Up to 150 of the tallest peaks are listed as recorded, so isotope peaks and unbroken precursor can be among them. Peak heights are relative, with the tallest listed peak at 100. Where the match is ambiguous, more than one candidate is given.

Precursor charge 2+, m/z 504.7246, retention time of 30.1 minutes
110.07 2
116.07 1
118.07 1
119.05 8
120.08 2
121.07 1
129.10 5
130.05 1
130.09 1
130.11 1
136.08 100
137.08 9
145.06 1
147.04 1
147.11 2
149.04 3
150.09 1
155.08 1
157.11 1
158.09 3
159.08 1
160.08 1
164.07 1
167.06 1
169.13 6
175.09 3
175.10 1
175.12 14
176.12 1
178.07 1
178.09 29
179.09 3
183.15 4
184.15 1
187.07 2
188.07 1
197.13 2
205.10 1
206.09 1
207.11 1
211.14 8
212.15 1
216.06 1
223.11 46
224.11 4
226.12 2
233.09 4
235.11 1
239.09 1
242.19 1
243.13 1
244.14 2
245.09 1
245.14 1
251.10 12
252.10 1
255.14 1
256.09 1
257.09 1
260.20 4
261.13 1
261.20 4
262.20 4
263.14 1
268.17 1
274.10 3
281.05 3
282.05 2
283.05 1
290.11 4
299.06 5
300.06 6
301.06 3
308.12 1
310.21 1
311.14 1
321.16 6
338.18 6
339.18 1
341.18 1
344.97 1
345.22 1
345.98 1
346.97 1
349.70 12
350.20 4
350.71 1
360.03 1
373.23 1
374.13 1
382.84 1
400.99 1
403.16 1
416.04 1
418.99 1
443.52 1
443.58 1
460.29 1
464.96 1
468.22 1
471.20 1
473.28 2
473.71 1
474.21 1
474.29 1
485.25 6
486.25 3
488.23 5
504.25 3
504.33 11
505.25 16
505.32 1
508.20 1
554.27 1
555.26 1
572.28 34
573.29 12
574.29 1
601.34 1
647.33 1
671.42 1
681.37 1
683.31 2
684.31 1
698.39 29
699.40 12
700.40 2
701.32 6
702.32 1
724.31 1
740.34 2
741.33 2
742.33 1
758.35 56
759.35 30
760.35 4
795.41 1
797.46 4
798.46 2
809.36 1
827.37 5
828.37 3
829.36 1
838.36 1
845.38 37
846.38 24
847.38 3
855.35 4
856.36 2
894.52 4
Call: YSGESFYR
Certainty: very high
PTMs: none
Share of listed intensity explained: 62%
Bond coverage: 7 of 7
Taxon: Homo sapiens
Precursor neutral mass: 1007.435 Da
Order not shown by the fragments: none
Identified fragments: 120.08 -> immonium F; 136.08 -> immonium Y; 137.08 -> immonium Y iso1; 145.06 -> SG internal; 157.11 -> y1-H2O; 158.09 -> y1-NH3; 159.08 -> GE-CO internal; 175.12 -> y1; 176.12 -> y1 iso1; 187.07 -> GE internal; 207.11 -> SF-CO internal; 223.11 -> a2; 224.11 -> a2 iso1; 233.09 -> b2-H2O; 235.11 -> SF internal; 251.10 -> b2; 252.10 -> b2 iso1; 256.09 -> SGE-H2O internal; 274.10 -> SGE internal; 290.11 -> b3-H2O; 308.12 -> b3; 311.14 -> FY internal; 321.16 -> y2-NH3; 338.18 -> y2; 339.18 -> y2 iso1; 468.22 -> y3-NH3; 485.25 -> y3; 486.25 -> y3 iso1; 554.27 -> y4-H2O; 555.26 -> y4-NH3; 572.28 -> y4; 573.29 -> y4 iso1; 574.29 -> y4 iso2; 683.31 -> y5-H2O; 684.31 -> y5-H2O iso1; 701.32 -> y5; 702.32 -> y5 iso1; 740.34 -> y6-H2O; 758.35 -> y6; 759.35 -> y6 iso1; 760.35 -> y6 iso2; 827.37 -> y7-H2O; 828.37 -> y7-H2O iso1; 845.38 -> y7; 846.38 -> y7 iso1; 847.38 -> y7 iso2

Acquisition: Sample organism: Homo sapiens. Fragment ions were generated by HCD.